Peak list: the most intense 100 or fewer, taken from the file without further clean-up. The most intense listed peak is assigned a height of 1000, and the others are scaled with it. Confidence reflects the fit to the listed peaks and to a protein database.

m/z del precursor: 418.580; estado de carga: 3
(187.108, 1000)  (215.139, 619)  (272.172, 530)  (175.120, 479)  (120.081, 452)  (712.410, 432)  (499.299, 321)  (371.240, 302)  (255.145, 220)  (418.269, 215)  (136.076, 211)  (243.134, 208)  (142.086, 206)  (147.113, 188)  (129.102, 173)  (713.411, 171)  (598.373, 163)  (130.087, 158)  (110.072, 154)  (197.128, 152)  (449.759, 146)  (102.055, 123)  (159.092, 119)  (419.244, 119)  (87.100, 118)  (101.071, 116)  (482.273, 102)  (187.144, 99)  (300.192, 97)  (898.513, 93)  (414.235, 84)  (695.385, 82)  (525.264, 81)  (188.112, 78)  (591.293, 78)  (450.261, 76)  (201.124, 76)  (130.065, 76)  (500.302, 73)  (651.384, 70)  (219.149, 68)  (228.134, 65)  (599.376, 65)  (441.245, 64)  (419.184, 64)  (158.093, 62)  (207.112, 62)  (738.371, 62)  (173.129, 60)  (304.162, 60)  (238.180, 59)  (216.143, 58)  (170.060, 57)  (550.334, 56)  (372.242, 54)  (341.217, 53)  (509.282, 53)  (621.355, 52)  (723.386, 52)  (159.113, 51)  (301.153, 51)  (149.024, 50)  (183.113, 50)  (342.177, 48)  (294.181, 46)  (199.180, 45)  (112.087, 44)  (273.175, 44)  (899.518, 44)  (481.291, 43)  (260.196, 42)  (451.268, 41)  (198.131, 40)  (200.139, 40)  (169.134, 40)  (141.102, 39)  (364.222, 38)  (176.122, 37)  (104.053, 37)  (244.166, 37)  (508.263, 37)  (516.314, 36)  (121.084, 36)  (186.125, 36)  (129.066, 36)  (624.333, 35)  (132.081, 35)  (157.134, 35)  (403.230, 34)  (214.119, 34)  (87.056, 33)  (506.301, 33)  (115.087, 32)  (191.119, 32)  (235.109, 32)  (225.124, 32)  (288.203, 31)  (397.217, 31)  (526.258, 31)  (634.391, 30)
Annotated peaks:
ion	m/z
imm. N	87.056
imm. Q	101.071
imm. E	102.055
imm. R-NH3	112.087
y1-NH3	158.093
y1	175.120
y1 M+1	176.122
y3++	186.125
a2	215.139
a2 M+1	216.143
b2-H2O	225.124
b2	243.134
y2-NH3	255.145
y2	272.172
y2 M+1	273.175
int. NVQ	342.177
y3	371.240
y3 M+1	372.242
int. LK[+58.0055]N	414.235
y7-NH3++	441.245
y7++	449.759
y7++ M+1	450.261
y4-H2O	481.291
y4-NH3	482.273
y4	499.299
y4 M+1	500.302
y8++	506.301
y5	598.373
y5 M+1	599.376
y6-NH3	695.385
y6	712.410
y6 M+1	713.411
y7	898.513
y7 M+1	899.518
ID: IELK[+58.0055]NVQVPR 75%
Precursor neutral mass: 1252.718 Da

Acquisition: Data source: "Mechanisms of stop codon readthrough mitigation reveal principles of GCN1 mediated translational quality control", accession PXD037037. Organisms in this study: Caenorhabditis elegans and Homo sapiens. Proteolysis was carried out with trypsin. Instrument: Q Exactive HF, HCD.